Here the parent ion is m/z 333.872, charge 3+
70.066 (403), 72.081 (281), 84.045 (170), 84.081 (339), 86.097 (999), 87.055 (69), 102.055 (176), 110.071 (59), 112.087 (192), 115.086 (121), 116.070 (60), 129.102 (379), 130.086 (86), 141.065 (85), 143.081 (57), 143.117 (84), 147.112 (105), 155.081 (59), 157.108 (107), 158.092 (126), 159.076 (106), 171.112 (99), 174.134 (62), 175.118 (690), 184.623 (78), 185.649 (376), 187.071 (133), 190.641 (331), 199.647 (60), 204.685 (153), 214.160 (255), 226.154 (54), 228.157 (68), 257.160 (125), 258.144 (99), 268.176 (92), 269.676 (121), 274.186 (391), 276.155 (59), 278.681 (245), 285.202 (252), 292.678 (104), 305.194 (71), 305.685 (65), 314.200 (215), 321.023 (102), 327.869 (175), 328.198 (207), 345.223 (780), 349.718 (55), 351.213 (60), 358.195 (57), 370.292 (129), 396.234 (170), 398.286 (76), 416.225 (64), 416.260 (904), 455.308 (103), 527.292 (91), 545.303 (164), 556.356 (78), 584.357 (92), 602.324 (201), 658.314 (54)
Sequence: RKLGEAAVR, 0.99
Mods: none
Elemental formula: C42H78N16O12
Calculated monoisotopic mass: 998.5985 Da
Intensity explained: 67%
Bond coverage: 7 of 8
Assigned peaks: 175.118 [y1]; 274.186 [y2]; 345.223 [y3]; 416.260 [y4]; 545.303 [y5]; 602.324 [y6]; 285.202 [b2]; 398.286 [b3]; 199.647 [b3²⁺]; 455.308 [b4]; 228.157 [b4²⁺]; 292.678 [b5²⁺]; 328.198 [b6²⁺]; 157.108 [y1-H2O]; 158.092 [y1-NH3]; 257.160 [y2-NH3]; 527.292 [y5-H2O]; 268.176 [b2-NH3]; 190.641 [b3-H2O²⁺]; 370.292 [a3]; 327.869 [parent-H2O³⁺]; 115.086 [int. AA-CO]; 143.081 [int. AA]; 143.117 [int. LG-CO]; 159.076 [int. GE-CO]; 171.112 [int. LG]; 187.071 [int. GE]; 72.081 [imm(V)]; 84.045 [imm(E-H2O)]; 84.081 [imm(K-NH3)]; 86.097 [imm(L/I)]; 102.055 [imm(E)]; 112.087 [imm(R-NH3)]

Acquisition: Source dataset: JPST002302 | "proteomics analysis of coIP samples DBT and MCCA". The biological material was derived from Mus musculus. The sample: genotype: wild type; treatment: anti-MCCA antibody pull-down. enzyme=trypsin. Data were collected with HCD fragmentation on Q Exactive.